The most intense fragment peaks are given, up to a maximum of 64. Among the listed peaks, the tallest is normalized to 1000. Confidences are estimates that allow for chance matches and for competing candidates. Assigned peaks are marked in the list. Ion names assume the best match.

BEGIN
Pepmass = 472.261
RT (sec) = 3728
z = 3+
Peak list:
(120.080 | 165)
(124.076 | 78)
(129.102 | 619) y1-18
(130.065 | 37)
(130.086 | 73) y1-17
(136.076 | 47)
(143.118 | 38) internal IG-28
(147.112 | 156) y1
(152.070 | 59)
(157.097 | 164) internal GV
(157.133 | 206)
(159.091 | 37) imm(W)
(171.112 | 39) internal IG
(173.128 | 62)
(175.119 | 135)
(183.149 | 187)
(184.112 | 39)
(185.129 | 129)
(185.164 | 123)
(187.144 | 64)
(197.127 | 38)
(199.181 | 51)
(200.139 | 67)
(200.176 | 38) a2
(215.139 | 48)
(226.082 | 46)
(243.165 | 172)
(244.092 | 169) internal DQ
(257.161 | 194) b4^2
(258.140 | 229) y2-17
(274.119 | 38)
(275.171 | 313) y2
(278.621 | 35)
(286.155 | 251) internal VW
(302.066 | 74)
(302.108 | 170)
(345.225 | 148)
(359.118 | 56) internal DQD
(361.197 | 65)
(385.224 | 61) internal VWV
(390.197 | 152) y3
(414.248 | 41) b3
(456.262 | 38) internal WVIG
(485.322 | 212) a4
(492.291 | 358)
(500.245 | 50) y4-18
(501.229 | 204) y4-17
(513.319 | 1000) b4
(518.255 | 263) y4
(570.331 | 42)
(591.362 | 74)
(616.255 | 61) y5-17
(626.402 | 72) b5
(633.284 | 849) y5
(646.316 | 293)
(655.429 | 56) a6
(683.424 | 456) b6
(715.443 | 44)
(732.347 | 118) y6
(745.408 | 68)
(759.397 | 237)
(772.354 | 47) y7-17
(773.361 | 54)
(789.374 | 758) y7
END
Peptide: KVWVIGVDQDQK - 99%
PTMs: none | Formula: C64H103N17O19 | Intensity explained: 66% | Cleavages seen: 9 of 11 | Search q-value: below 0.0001 | Organism: Liquorilactobacillus hordei | Observed mass: 1413.761 Da | Order not shown by the fragments: K1-W3

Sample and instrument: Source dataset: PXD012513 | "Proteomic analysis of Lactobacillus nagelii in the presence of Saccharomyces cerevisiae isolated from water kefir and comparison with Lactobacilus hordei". Sample conditions: organism: Liquorilactobacillus hordei; strain: TMW 1.1822; material: whole culture cells; treatment: none (single culture); time: 10 hour; medium: water kefir medium. The peptides come from proteins digested with trypsin. Acquired on Q Exactive HF with HCD.